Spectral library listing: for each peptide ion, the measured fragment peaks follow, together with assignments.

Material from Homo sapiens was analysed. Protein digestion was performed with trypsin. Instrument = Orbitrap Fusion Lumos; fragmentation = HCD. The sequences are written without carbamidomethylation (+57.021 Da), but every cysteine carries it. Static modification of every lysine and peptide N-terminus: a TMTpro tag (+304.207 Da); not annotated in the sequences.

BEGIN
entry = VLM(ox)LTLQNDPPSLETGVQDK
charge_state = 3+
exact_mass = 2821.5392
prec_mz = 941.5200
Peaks
"178.403","125"
"178.410","635"
"227.102","61"
"230.170","70"
"264.134","87" <int PPS-H2O>
"282.144","108" <int PPS>
"305.214","57" <intact tag>
"332.705","101"
"340.125","57"
"358.135","88" <int QND>
"376.287","55" <a1>
"377.218","87"
"395.228","64" <int PPSL>
"404.283","219" <b1>
"430.765","232"
"439.770","131"
"451.320","401" <y1>
"487.307","71"
"489.335","55"
"492.245","69"
"517.367","245" <b2>
"519.283","75"
"524.271","187" <int PPSLE>
"560.373","133"
"566.346","280" <y2>
"600.404","88" <b3-CH4SO>
"664.402","287" <b3>
"665.871","69"
"677.380","86" <y3-NH3>
"689.381","74" <y10²⁺>
"694.405","437" <y3>
"700.893","80"
"713.488","73" <b4-CH4SO>
"728.901","108" <y11-H2O²⁺>
"737.907","1000" <y11²⁺>
"757.434","106"
"777.486","249" <b4>
"781.407","56"
"793.474","98" <y4>
"814.536","104" <b5-CH4SO>
"850.495","364" <y5>
"860.523","147" <b5-H2O>
"867.510","60"
"878.533","393" <b5>
"920.016","180"
"951.542","353" <y6>
"973.607","144" <b6-H2O>
"991.617","249" <b6>
"1024.493","94"
"1055.678","62" <b7-CH4SO>
"1062.574","98" <y7-H2O>
"1080.584","284" <y7>
"1119.675","132" <b7>
"1193.666","74" <y8>
"1233.719","99" <b8>
"1235.660","89"
"1280.700","87" <y9>
"1284.747","308" <b9-CH4SO>
"1331.718","118" <b9-NH3>
"1334.726","63"
"1348.745","592" <b9>
"1377.754","216" <y10>
"1456.796","60" <y11-H2O>
"1474.805","320" <y11>
END
Confidence: secure, 99%

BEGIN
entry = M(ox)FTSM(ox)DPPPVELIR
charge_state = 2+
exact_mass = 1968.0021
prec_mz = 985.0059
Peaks
"175.119","50" <y1>
"178.408","655"
"178.414","20"
"178.416","10"
"230.170","28"
"276.216","16"
"305.214","19" <intact tag>
"388.251","44"
"401.286","33" <y3>
"452.250","46" <b1>
"481.309","38"
"535.319","15" <b2-CH4SO>
"571.323","12" <a2>
"636.367","16" <b3-CH4SO>
"700.367","12" <b3>
"724.433","11"
"726.451","12" <y6>
"727.455","14"
"746.445","14"
"821.485","12"
"822.488","13"
"823.502","18" <y7>
"867.455","12"
"903.529","31" <y8-NH3>
"918.536","16"
"920.555","1000" <y8>
"921.010","60"
"921.459","124"
"922.013","66"
"922.466","131"
"929.463","14"
"944.510","16"
"945.997","20"
"952.495","15"
"953.003","24" <precursor-CH4SO²⁺>
"953.508","311"
"970.439","12"
"977.477","11"
"1049.460","57" <b6>
"1050.464","61" <b6 13C>
"1192.980","10"
"1454.761","15"
"1505.566","11"
"1680.879","30"
"1685.890","27"
"1743.841","12"
"1744.863","37"
"1748.870","19"
"1749.865","29"
"1750.878","37"
"1814.850","11"
"1821.819","22"
END
Confidence: secure, 99%

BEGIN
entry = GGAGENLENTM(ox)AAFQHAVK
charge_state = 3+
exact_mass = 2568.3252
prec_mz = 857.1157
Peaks
"110.071","53" <H immonium>
"178.405","1000"
"178.412","991"
"209.103","39"
"230.170","62"
"233.180","39"
"305.214","46" <intact tag>
"323.226","33"
"362.236","46" <b1>
"379.746","98" <y4²⁺>
"419.259","31" <b2>
"451.320","251" <y1>
"452.247","41"
"490.295","63" <b3>
"516.767","32"
"517.311","41" <y6²⁺>
"547.316","37" <b4>
"550.389","203" <y2>
"552.828","44" <y7²⁺>
"602.301","34"
"615.308","69"
"615.808","69"
"621.426","224" <y3>
"624.313","90"
"643.325","33"
"656.828","28"
"676.358","115" <b5>
"758.484","215" <y4>
"790.400","122" <b6>
"830.443","56"
"835.784","51" <precursor-CH4SO³⁺>
"836.117","294"
"851.446","31" <precursor-NH3³⁺>
"868.532","27"
"886.544","40" <y5>
"903.486","107" <b7>
"929.291","34"
"942.962","45"
"961.465","27"
"978.473","30"
"1010.981","48"
"1028.513","31"
"1032.528","123" <b8>
"1033.612","54" <y6>
"1060.514","27"
"1102.070","26"
"1104.648","47" <y7>
"1146.573","58" <b9>
"1164.596","39"
"1173.104","54"
"1173.604","100"
"1175.611","85"
"1205.605","66"
"1208.616","44"
"1247.618","60" <b10>
"1332.683","27"
"1402.697","30"
"1433.818","29"
"1436.839","27"
"1552.763","35"
"1553.760","49"
"1557.778","40"
"1559.776","46"
"1821.341","89"
END
Confidence: secure, 99%

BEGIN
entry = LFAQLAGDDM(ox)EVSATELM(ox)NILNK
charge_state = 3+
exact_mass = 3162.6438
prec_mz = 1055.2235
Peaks
"160.312","20"
"169.133","21"
"178.401","36"
"178.406","1000"
"178.412","331"
"178.416","37"
"178.422","25"
"183.666","20"
"197.128","29"
"199.787","30"
"230.170","31"
"272.252","21"
"288.609","22"
"305.215","57" <intact tag>
"329.074","20"
"337.710","23"
"375.170","31" <int LM(ox)N>
"377.161","22"
"388.288","28"
"390.303","24" <a1>
"398.537","21"
"418.299","70" <b1>
"435.224","63"
"451.320","175" <y1>
"474.797","24"
"502.922","20"
"564.161","28"
"565.365","205" <b2>
"571.794","20"
"599.807","56"
"636.365","21"
"636.404","93" <b3>
"656.348","22"
"661.421","24" <y3-NH3>
"678.447","231" <y3>
"691.866","34"
"764.464","118" <b4>
"766.412","21"
"791.529","40" <y4>
"877.547","158" <b5>
"895.447","29"
"905.572","38" <y5>
"929.681","46"
"948.584","152" <b6>
"988.614","24" <y6-CH4SO>
"989.605","35"
"991.523","37"
"992.021","52"
"994.512","29"
"1005.608","25" <b7>
"1024.021","68"
"1046.180","22"
"1052.611","29" <y6>
"1101.692","27" <y7-CH4SO>
"1120.632","37" <b8>
"1147.558","28"
"1235.664","54" <b9>
"1374.111","23"
"1382.714","24"
"1512.732","27"
"1571.474","23"
"1610.799","40" <b12>
"1611.810","51" <b12 13C>
"1822.158","78"
END
Confidence: secure, 99%

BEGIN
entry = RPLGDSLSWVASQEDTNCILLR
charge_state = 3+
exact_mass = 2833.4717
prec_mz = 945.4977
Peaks
"159.092","540" <W immonium>
"175.119","256" <y1>
"178.403","137"
"178.410","879"
"216.098","82" <int SQ>
"288.203","125" <y2>
"401.287","162" <y3>
"422.254","457" <b5²⁺>
"461.316","73" <b1>
"465.771","68" <b6²⁺>
"508.315","93"
"514.371","104" <y4>
"522.312","120" <b7²⁺>
"551.831","105"
"556.823","174" <b8-H2O²⁺>
"565.828","561" <b8²⁺>
"635.866","102"
"644.871","497"
"649.863","298" <b9-H2O²⁺>
"658.868","942" <b9²⁺>
"674.402","123" <y5>
"694.405","134"
"708.403","791" <b10²⁺>
"743.921","493" <b11²⁺>
"778.431","77" <b12-H2O²⁺>
"787.437","197" <b12²⁺>
"788.443","200" <y6>
"843.501","146" <b5>
"851.968","80"
"889.492","604" <y7>
"916.489","76"
"939.827","187" <precursor-NH3³⁺>
"973.500","67" <b15²⁺>
"974.001","106" <b15²⁺ 13C>
"1004.518","448" <y8>
"1015.623","86" <a7>
"1043.618","97" <b7>
"1102.652","97" <a8>
"1112.637","137" <b8-H2O>
"1115.551","89" <y9-H2O>
"1116.550","91" <y9-H2O 13C>
"1130.648","456" <b8>
"1133.560","542" <y9>
"1244.595","164" <y10-NH3>
"1261.620","328" <y10>
"1286.735","74"
"1288.733","240" <a9>
"1316.727","269" <b9>
"1328.672","65"
"1331.650","103"
"1332.171","70"
"1337.177","113"
"1337.676","246"
"1348.651","776" <y11>
"1387.801","152" <a10>
"1402.671","125" <y12-NH3>
"1415.796","160" <b10>
"1419.688","1000" <y12>
"1420.690","1000" <y12 13C>
"1458.840","88" <a11>
"1486.833","102" <b11>
"1518.755","260" <y13>
"1705.836","69"
"1992.986","100"
END
Confidence: secure, 99%

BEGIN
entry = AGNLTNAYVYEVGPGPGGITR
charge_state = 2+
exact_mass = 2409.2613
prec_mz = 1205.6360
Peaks
"117.554","13"
"122.709","13"
"124.415","15"
"138.055","41"
"156.364","18"
"157.305","12"
"162.014","13"
"166.061","12"
"166.860","15"
"175.119","30" <y1>
"175.805","14"
"178.406","1000"
"178.412","366"
"178.416","45"
"191.957","13"
"199.788","30"
"206.405","14"
"213.546","15"
"217.642","12"
"230.116","17"
"230.170","40"
"305.215","49" <intact tag>
"369.381","19"
"376.252","68" <b1>
"398.305","14"
"398.706","15"
"526.275","18"
"547.316","66" <b3>
"595.374","20"
"618.563","16"
"660.402","33" <b4>
"737.395","19" <y8-NH3>
"754.424","27" <y8>
"761.450","29" <b5>
"794.415","28" <y9-NH3>
"811.442","59" <y9>
"851.060","16"
"875.491","25" <b6>
"910.512","45" <y10>
"929.499","17" <b7-NH3>
"946.527","39" <b7>
"952.013","99"
"1109.590","42" <b8>
"1130.697","17"
"1173.701","25"
"1174.203","55"
"1197.126","29" <precursor-NH3²⁺>
"1197.628","73" <precursor-NH3²⁺ 13C>
"1202.618","52" <y12>
"1208.656","37" <b9>
"1238.625","21"
"1247.176","16"
"1301.679","25" <y13>
"1464.744","28" <y14>
"1465.751","42" <y14 13C>
"1501.772","28"
"1505.730","16"
"1536.795","25"
"1650.828","28"
"1748.905","18"
"1751.871","39"
"1821.809","51"
"1886.497","22"
"1957.679","17"
END
Confidence: secure, 99%